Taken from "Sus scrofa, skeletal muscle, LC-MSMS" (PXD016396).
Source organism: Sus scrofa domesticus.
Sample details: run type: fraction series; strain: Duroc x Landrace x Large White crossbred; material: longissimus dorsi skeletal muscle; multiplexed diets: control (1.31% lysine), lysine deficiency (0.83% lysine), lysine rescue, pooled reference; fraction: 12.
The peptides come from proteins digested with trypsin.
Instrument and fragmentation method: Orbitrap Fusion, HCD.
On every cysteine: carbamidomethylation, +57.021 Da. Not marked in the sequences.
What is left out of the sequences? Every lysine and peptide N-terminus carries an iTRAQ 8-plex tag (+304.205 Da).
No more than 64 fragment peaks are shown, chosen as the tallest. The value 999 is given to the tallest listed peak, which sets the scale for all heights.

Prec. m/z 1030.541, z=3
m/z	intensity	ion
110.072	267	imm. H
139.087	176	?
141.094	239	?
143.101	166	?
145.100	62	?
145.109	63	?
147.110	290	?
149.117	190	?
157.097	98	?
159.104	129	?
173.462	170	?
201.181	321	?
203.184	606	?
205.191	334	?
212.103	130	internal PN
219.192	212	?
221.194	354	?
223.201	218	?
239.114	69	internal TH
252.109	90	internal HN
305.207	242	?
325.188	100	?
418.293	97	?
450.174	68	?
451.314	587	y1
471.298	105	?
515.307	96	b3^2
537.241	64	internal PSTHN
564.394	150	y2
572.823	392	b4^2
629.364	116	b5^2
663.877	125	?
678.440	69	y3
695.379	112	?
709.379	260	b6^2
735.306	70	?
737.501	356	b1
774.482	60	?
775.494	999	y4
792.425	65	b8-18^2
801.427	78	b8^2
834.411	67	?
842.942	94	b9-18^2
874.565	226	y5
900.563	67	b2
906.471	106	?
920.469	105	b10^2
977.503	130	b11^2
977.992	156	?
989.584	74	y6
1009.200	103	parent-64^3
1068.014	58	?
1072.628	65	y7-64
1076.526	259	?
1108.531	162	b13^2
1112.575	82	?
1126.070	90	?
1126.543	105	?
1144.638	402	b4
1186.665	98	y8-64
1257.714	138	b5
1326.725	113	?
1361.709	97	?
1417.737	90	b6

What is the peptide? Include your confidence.
KYEDICPSTHNM(ox)DVPNIK, probability 99%

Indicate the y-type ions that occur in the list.
y1, y2, y3, y4, y5 and y6.

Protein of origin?
Eukaryotic translation initiation factor 5A (EIF5A, A0A4X1UY91), residues 68 to 85 (other genes whose proteins hold it: 1).